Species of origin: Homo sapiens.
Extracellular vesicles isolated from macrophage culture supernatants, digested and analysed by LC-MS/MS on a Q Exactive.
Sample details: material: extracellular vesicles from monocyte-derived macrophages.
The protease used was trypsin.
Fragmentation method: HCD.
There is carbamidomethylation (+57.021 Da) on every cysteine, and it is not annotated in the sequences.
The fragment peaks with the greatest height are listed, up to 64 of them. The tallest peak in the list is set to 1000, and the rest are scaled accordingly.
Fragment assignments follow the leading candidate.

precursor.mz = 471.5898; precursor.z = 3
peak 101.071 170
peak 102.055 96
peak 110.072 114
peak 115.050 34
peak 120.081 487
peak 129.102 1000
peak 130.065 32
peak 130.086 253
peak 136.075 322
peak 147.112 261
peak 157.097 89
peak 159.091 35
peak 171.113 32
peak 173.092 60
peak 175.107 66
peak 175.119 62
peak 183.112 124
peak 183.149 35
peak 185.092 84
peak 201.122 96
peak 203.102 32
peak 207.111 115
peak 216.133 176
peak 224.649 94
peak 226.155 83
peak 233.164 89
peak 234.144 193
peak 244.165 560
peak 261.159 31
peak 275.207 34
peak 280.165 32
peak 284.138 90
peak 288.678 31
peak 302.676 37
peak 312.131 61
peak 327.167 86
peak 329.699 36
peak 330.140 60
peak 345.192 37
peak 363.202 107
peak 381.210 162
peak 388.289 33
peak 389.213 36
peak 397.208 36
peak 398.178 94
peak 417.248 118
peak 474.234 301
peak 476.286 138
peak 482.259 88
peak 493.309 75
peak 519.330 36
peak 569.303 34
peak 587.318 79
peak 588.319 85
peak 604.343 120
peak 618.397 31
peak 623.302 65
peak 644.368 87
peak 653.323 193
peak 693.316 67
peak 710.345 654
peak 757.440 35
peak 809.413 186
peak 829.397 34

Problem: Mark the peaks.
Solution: {"147.112": "y1", "234.144": "y2", "381.210": "y3", "482.259": "y4", "653.323": "y6", "327.167": "y6^2", "710.345": "y7", "809.413": "y8", "216.133": "b2", "363.202": "b3", "476.286": "b4", "604.343": "b5", "302.676": "b5^2", "129.102": "y1-H2O", "130.086": "y1-NH3", "693.316": "y7-NH3", "345.192": "b3-H2O", "587.318": "b5-NH3", "115.050": "GG internal", "157.097": "VG internal", "233.164": "FL-CO internal", "261.159": "FL internal", "330.140": "GGNT internal", "101.071": "imm. Q", "120.081": "imm. F"}

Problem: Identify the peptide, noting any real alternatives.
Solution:
  SKFLQVGGNTFSK (0.99)

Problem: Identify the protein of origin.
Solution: Tyrosine-protein kinase HCK (HCK, P08631), residues 27 to 39.

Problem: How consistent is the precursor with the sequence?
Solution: theoretical_mz=471.5893; error=+1.1 ppm.